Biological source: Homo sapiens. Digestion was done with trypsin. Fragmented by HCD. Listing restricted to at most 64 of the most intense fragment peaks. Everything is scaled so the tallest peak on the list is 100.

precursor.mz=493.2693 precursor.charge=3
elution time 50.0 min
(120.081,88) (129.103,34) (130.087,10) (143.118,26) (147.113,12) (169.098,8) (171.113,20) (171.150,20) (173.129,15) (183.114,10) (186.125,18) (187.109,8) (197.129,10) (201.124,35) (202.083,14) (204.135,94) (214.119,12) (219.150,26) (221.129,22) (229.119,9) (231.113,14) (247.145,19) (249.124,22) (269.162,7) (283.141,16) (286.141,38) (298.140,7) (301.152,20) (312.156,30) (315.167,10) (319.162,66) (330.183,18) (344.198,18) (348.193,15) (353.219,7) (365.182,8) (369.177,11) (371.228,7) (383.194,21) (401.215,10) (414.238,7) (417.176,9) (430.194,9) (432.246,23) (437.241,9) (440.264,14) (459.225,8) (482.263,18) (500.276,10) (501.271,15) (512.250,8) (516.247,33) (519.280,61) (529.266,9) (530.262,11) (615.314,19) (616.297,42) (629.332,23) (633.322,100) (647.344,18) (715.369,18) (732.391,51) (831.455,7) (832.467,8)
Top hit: VAN(+0.98)LTFVVNSLDGK (0.99)
Error: +2.5 ppm
Intensity explained: 79%
Bond coverage: 11 of 13
Species: Homo sapiens
Stretches of unproven order: V1-A2, L4-T5
What each peak is:
633.322 → y6
204.135 → y2
120.081 → imm F
319.162 → y3
519.280 → y5
732.391 → y7
616.297 → y6-NH3
286.141 → b3
201.124 → internal SL
129.103 → y1-H2O
219.150 → internal FV-CO
143.118 → a2
432.246 → y4
629.332 → b6-H2O
221.129 → internal TF-CO
249.124 → internal TF
301.152 → y3-H2O
171.113 → b2
247.145 → internal FV
615.314 → y6-H2O
186.125 → y2-H2O
647.344 → b6
482.263 → b5-H2O
330.183 → internal TFV-H2O
715.369 → y7-NH3
348.193 → internal TFV
501.271 → y5-H2O
173.129 → internal SL-CO
231.113 → internal TF-H2O
202.083 → internal NS
214.119 → internal VN
147.113 → y1
130.087 → y1-NH3
183.114 → internal SL-H2O
315.167 → internal NSL
500.276 → b5
430.194 → internal NSLD
229.119 → internal N(+0.98)L
187.109 → y2-NH3
414.238 → y4-H2O
831.455 → y8